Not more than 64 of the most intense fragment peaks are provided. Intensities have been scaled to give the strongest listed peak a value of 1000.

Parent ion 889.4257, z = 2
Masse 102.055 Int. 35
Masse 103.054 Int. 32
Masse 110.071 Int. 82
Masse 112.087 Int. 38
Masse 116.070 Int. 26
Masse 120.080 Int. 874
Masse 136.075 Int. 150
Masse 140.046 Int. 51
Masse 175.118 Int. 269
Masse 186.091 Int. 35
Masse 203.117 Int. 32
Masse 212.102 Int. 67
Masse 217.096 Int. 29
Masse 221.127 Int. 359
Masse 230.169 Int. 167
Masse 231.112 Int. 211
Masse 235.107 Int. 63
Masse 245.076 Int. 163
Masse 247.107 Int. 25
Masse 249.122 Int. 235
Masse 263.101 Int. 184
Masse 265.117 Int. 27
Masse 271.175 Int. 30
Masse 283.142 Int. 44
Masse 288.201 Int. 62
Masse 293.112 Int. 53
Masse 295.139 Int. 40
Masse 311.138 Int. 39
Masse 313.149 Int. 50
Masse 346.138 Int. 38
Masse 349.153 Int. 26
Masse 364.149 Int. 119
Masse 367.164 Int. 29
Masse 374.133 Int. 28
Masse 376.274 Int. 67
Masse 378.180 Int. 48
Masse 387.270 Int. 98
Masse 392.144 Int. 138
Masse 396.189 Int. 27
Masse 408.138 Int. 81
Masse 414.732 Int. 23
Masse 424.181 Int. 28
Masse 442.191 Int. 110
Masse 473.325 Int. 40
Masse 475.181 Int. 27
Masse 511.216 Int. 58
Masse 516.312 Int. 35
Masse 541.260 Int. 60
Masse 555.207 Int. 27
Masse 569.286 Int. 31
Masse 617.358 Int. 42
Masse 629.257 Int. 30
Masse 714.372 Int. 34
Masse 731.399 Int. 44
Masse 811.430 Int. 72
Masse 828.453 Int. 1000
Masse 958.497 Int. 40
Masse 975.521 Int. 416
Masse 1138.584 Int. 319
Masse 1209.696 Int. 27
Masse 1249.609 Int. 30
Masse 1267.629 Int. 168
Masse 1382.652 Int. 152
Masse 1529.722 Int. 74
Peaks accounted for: 828.453 y7+, 120.080 imm F, 975.521 y8+, 221.127 a2+, 1138.584 y9+, 175.118 y1+, 249.122 b2+, 231.112 b2-H2O+, 263.101 int. FD, 1267.629 y10+, 245.076 int. DE, 1382.652 y11+, 136.075 imm Y, 392.144 int. FDE, 364.149 int. TFD, 442.191 int. PNTE, 387.270 y3+, 408.138 int. DEY, 1529.722 y12+, 811.430 y7-NH3+, 212.102 int. PN, 235.107 int. FD-CO, 288.201 y2+, 541.260 int. PNTEV, 511.216 b4+, 293.112 int. EY, 313.149 int. PNT, 378.180 b3-H2O+, 283.142 int. YF-CO, 731.399 y6+, 617.358 y5+, 958.497 y8-NH3+, 295.139 int. PNT-H2O, 311.138 int. YF, 112.087 imm R-NH3, 346.138 int. TFD-H2O, 516.312 y4+, 102.055 imm E, 714.372 y6-NH3+, 1249.609 y10-H2O+, 271.175 y2-NH3+, 374.133 int. FDE-H2O, 396.189 b3+, 265.117 int. EY-CO, 555.207 int. FDEY, 414.732 y7++
Best candidate: FTFDEYFPNTEVLR (confidence 99%)
Modified residues: none
Calculated monoisotopic mass: 1776.8359 Da
Mass error: +0.5 ppm
Explained intensity: 89%
Bond coverage: 12 of 13
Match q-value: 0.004
Observed mass: 1776.837 Da
Residues the ladder does not order: F1-T2

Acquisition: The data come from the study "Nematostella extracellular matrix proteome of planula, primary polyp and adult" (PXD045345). The sample under study is from Nematostella vectensis. Conditions of this sample: material: decellularized mesoglea (extracellular matrix). The enzyme used for digestion was trypsin. Mass spectrometer used: Q Exactive.